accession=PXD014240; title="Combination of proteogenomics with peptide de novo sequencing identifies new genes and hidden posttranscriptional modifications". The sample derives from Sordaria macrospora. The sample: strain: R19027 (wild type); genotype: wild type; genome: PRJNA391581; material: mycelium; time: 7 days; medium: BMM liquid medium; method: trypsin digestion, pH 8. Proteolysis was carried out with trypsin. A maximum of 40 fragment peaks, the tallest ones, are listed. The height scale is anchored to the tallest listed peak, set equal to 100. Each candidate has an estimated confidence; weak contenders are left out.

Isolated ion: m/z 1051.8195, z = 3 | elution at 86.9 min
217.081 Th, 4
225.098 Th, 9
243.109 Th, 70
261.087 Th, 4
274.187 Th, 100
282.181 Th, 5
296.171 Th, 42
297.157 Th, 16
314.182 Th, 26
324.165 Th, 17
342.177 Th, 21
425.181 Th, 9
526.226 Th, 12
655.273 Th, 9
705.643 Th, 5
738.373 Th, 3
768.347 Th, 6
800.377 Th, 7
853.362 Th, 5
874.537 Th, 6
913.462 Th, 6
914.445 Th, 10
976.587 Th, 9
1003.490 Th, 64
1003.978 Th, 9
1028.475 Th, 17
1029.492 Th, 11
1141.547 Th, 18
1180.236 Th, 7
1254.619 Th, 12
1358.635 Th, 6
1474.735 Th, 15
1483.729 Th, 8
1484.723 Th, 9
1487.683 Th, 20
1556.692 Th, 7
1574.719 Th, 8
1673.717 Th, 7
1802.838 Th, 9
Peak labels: y2+ at 274.187 | y3+ at 425.181 | y4+ at 526.226 | y5+ at 655.273 | y6+ at 768.347 | b3+ at 243.109 | b4+ at 342.177 | b11+ at 1141.547 | b12+ at 1254.619 | b3-H2O+ at 225.098 | b4-H2O+ at 324.165 | a4+ at 314.182 | int. SE at 217.081
Suggested sequence: ANGVPLFSSHMIDLSEESVEENIETC[+47.9847]VR
Match confidence: uncertain, 40%
Observed mass: 3152.437 Da